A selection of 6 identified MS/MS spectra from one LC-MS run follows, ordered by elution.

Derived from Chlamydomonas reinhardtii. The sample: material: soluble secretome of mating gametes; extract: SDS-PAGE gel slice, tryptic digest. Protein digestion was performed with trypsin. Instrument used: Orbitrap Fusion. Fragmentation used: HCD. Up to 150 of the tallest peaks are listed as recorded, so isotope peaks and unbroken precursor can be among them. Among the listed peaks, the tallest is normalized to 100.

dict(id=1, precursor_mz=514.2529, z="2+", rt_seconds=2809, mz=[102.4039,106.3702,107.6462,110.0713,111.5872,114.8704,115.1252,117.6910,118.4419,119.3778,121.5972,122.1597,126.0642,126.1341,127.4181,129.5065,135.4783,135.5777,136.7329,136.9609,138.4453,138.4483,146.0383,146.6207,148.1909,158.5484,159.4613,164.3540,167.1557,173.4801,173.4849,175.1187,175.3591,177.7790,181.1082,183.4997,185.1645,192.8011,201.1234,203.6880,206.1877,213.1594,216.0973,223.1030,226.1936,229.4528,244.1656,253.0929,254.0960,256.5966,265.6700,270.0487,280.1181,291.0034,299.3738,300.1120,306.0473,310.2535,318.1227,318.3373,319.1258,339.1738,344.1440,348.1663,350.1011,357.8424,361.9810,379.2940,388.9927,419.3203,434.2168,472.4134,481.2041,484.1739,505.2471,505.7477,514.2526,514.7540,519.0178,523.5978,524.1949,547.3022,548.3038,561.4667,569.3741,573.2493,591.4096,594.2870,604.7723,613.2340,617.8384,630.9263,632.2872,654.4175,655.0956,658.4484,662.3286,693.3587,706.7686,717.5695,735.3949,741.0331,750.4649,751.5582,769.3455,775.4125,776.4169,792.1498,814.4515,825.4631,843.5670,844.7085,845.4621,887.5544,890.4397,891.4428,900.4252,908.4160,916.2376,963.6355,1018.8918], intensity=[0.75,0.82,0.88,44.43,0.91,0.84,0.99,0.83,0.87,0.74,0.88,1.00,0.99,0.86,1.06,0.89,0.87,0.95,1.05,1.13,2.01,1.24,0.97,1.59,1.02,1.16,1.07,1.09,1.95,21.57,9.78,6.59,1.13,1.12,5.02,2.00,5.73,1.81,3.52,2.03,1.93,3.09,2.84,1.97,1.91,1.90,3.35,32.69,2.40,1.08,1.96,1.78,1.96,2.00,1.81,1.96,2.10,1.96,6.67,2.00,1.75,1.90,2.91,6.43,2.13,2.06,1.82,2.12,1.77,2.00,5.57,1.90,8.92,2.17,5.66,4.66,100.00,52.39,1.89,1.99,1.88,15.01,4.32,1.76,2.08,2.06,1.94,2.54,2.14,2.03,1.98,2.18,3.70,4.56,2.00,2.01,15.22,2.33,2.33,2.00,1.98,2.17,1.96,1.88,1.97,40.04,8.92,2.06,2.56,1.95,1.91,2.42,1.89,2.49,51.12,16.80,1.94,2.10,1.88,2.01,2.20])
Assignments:
175.1187,y1 +R
434.2168,y3 +VC(cam)
547.3022,y4 +L
662.3286,y5 +D
775.4125,y6 +L
890.4397,y7 +D
253.0929,b2 +HD
481.2041,b4 +LD
594.2870,b5 +L
693.3587,b6 +V
318.1227,y2-NH3
348.1663,b3-H2O
505.2471,parent-H2O++
514.2526,parent++
185.1645,internal LV-CO
213.1594,internal LV
344.1440,internal DLD
110.0713,imm(H)
254.0960,b2 13C
319.1258,y2-NH3 13C
505.7477,parent-H2O++ 13C
514.7540,parent++ 13C
548.3038,y4 13C
776.4169,y6 13C
891.4428,y7 13C
Best match: HDLDLVC(cam)R (0.99)
Mods: carbamidomethylation on C7
Precursor mass error: -0.4 ppm
Explained intensity: 69%
Bonds covered: 7 of 7
Taxon: Chlamydomonas reinhardtii

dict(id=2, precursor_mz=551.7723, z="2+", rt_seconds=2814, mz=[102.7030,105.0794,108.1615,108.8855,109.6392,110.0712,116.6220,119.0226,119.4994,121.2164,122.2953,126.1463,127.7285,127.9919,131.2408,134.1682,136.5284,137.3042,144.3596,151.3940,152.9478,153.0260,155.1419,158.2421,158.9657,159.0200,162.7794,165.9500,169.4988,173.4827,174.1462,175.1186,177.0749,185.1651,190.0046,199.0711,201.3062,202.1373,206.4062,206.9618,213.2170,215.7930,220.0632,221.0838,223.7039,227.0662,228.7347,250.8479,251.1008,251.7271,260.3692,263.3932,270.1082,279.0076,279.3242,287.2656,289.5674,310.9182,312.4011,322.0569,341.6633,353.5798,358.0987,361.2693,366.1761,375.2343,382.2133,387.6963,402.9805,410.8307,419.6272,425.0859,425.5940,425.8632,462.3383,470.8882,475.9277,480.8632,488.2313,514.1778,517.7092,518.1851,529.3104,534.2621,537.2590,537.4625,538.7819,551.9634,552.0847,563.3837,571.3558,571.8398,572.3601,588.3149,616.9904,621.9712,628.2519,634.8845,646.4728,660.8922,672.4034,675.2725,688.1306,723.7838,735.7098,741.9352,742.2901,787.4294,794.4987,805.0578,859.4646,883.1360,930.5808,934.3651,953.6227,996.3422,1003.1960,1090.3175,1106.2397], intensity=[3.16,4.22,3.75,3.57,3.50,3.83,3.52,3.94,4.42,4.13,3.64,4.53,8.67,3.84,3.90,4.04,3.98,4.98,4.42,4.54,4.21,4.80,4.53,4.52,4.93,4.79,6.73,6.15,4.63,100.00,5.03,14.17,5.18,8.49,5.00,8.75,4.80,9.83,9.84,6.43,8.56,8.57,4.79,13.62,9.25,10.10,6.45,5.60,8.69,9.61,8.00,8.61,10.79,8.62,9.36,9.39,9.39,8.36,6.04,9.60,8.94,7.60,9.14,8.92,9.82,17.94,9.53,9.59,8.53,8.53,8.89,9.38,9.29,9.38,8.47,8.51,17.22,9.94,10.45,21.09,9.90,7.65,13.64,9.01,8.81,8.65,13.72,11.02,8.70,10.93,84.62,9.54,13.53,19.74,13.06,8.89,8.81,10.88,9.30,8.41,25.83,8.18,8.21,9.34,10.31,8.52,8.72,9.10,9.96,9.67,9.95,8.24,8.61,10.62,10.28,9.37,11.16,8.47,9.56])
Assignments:
175.1186,y1 +R
375.2343,y3 +SL
571.3558,y5 +PV
672.4034,y6 +T
787.4294,y7 +D
227.0662,b2-H2O
514.1778,b5-H2O
572.3601,y5 13C
Best match: EDADTPVSLR (0.99)
Mods: none
Precursor mass error: -0.2 ppm
Explained intensity: 17%
Bonds covered: 5 of 9
Taxon: Chlamydomonas reinhardtii

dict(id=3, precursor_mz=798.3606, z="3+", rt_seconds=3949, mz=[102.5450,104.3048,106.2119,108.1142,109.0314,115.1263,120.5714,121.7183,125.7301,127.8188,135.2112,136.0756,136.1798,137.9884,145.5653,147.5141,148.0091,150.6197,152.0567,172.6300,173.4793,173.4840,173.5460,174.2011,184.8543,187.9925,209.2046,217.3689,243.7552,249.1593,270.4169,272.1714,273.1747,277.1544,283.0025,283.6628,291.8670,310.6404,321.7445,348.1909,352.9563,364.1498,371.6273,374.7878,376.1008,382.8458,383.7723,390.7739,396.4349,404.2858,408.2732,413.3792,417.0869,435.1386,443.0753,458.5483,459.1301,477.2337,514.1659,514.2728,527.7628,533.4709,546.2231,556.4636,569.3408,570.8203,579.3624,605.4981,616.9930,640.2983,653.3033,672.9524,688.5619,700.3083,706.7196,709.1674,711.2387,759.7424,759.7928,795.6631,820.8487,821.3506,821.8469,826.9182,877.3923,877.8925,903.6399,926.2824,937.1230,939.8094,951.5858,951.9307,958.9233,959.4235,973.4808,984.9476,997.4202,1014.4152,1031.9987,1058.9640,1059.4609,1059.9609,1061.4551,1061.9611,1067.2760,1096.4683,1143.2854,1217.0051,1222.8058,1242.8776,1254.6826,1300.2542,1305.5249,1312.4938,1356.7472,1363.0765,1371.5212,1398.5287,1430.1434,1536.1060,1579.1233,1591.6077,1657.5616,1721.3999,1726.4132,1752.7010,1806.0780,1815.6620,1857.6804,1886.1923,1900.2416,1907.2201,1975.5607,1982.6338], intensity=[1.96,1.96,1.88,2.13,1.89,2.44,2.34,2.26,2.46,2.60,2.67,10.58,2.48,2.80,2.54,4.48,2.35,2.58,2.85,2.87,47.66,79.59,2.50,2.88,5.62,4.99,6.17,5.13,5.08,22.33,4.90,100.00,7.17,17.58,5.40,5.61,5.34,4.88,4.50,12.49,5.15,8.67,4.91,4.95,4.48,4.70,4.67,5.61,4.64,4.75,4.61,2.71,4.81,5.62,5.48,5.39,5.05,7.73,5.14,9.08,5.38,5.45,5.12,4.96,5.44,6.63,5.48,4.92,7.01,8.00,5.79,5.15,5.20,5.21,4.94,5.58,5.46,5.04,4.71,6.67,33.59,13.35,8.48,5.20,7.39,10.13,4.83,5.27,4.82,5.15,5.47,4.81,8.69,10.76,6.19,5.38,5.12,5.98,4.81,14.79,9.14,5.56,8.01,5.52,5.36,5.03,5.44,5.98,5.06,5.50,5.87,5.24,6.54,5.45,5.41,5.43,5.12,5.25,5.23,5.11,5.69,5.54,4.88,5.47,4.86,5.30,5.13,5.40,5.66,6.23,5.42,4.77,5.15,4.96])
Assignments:
272.1714,y2 +PR
820.8487,y15++
877.3923,y16++ +L
958.9233,y17++ +Y
1058.9640,y19++ +AE
277.1544,b2 +IY
348.1909,b3 +A
477.2337,b4 +E
640.2983,b5 +Y
1061.4551,b19++
249.1593,a2
364.1498,internal YAE
136.0756,imm(Y)
273.1747,y2 13C
821.3506,y15++ 13C
821.8469,y15++ 13C2
877.8925,y16++ 13C
959.4235,y17++ 13C
1059.4609,y19++ 13C
1059.9609,y19++ 13C2
1061.9611,b19++ 13C
Best match: IYAEYLGGAVTC(cam)DAHHM(ox)TDPR (0.90)
Mods: carbamidomethylation on C12 and oxidation on M17
Precursor mass error: +1.0 ppm
Explained intensity: 33%
Bonds covered: 6 of 20
Taxon: Chlamydomonas reinhardtii

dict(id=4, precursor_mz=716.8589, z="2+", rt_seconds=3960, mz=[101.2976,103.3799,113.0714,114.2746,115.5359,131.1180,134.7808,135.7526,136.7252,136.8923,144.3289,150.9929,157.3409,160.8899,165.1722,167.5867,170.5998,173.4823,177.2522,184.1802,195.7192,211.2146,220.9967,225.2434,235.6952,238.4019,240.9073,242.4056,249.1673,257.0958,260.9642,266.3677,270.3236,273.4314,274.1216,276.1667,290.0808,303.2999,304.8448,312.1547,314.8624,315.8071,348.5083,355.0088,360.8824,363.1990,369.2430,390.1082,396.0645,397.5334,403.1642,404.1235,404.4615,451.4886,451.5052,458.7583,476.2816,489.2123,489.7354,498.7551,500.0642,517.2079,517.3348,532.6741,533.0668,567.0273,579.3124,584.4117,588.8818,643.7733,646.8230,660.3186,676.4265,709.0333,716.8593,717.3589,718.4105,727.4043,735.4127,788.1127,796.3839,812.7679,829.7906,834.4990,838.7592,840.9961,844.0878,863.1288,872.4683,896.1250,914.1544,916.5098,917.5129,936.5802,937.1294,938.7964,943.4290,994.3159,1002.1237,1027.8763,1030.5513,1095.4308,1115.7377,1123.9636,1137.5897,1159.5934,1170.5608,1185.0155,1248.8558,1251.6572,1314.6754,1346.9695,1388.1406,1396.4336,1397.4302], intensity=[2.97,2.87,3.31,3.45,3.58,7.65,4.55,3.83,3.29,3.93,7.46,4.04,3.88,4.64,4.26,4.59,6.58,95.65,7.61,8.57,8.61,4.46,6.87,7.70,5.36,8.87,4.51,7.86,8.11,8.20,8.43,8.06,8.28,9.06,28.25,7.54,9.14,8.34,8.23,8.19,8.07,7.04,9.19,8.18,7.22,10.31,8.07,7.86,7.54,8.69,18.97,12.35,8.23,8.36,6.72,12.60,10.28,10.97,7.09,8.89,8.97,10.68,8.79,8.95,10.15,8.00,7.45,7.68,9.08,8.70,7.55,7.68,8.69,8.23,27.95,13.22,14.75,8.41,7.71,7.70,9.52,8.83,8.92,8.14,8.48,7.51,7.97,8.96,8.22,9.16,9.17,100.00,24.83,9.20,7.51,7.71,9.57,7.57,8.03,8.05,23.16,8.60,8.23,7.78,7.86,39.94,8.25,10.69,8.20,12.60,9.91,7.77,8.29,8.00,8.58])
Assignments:
276.1667,y2 +TR
363.1990,y3 +S
476.2816,y4 +L
916.5098,y8
458.7583,y8++
1030.5513,y9 +N
1159.5934,y10 +E
660.3186,y11++ +C(cam)
274.1216,b2 +IC(cam)
403.1642,b3 +E
517.2079,b4 +N
489.2123,a4
716.8593,parent++
404.1235,internal C(cam)EN
717.3589,parent++ 13C
917.5129,y8 13C
Best match: IC(cam)ENPTLELSTR (0.99)
Mods: carbamidomethylation on C2
Precursor mass error: +0.3 ppm
Explained intensity: 30%
Bonds covered: 7 of 11
Taxon: Chlamydomonas reinhardtii

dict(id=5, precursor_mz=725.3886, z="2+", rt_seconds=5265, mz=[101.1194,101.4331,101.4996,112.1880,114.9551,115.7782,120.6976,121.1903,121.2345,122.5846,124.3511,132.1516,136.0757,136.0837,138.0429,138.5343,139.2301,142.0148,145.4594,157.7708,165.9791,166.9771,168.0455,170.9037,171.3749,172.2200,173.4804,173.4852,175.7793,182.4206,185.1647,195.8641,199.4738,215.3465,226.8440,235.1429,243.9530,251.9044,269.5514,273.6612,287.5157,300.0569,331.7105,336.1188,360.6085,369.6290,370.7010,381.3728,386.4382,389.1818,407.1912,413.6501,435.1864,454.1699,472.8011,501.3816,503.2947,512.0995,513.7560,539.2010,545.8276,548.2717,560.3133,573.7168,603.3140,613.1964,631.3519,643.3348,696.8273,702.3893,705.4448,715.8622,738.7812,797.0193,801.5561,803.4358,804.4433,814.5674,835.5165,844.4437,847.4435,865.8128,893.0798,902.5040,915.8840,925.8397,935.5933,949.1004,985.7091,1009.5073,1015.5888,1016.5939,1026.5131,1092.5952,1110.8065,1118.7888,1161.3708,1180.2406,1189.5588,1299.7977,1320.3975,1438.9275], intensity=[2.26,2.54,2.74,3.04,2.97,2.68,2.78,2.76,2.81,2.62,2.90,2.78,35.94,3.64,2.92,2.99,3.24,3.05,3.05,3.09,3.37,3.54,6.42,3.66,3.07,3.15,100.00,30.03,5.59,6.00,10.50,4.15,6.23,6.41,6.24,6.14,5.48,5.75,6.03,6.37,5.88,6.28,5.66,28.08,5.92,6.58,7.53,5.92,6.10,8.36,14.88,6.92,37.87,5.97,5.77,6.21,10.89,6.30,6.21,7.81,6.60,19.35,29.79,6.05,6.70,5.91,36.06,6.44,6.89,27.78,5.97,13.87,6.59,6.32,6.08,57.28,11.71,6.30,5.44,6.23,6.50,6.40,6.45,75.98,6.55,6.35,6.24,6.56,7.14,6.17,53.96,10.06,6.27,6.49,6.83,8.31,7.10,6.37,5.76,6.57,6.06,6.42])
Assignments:
503.2947,y5
560.3133,y6 +G
631.3519,y7 +A
702.3893,y8 +A
803.4358,y9 +T
902.5040,y10 +V
1015.5888,y11 +I
336.1188,b3 +GDY
435.1864,b4 +V
548.2717,b5 +I
407.1912,a4
136.0757,imm(Y)
804.4433,y9 13C
1016.5939,y11 13C
Best match: GDYVIVTAAGSALGR (0.99)
Mods: none
Precursor mass error: +0.2 ppm
Explained intensity: 43%
Bonds covered: 8 of 14
Taxon: Chlamydomonas reinhardtii

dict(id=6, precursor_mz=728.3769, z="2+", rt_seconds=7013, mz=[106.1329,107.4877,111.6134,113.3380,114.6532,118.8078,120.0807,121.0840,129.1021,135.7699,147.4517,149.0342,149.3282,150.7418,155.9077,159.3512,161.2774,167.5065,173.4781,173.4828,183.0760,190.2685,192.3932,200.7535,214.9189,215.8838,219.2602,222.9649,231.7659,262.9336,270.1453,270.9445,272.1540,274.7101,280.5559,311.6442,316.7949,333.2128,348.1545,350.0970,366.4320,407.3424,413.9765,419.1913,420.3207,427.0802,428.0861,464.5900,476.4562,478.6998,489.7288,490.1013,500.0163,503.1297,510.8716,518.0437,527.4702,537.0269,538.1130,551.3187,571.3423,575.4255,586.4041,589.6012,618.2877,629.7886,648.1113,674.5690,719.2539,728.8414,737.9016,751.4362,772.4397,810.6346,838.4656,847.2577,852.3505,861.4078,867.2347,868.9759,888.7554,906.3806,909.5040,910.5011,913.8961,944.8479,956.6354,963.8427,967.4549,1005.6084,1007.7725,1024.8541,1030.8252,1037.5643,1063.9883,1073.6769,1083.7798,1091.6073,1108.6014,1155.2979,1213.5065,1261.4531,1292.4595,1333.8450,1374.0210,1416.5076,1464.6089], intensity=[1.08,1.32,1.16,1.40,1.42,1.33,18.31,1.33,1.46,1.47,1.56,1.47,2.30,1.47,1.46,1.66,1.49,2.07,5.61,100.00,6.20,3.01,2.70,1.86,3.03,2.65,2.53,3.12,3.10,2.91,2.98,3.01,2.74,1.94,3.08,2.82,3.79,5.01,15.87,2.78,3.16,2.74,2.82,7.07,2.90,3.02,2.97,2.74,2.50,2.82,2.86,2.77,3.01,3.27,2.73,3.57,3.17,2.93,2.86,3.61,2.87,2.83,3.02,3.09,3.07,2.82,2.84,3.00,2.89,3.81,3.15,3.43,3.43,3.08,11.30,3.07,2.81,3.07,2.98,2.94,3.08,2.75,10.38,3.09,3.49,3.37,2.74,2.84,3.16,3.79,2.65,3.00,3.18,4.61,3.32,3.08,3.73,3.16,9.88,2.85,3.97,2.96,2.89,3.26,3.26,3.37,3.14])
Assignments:
333.2128,y3 +SVK
551.3187,y5 +FA
751.4362,y7 +SL
838.4656,y8 +S
909.5040,y9 +A
1037.5643,y10 +Q
1108.6014,y11 +A
348.1545,b3 +(ac)-SAF
419.1913,b4 +A
618.2877,b6 +QA
129.1021,y1-H2O
183.0760,b2-H2O
120.0807,imm(F)
121.0840,imm(F) 13C
910.5011,y9 13C
Best match: (ac)-SAFAQASSLFASVK (0.99)
Mods: acetylation on the N-terminus
Precursor mass error: -0.9 ppm
Explained intensity: 23%
Bonds covered: 7 of 13
Taxon: Chlamydomonas reinhardtii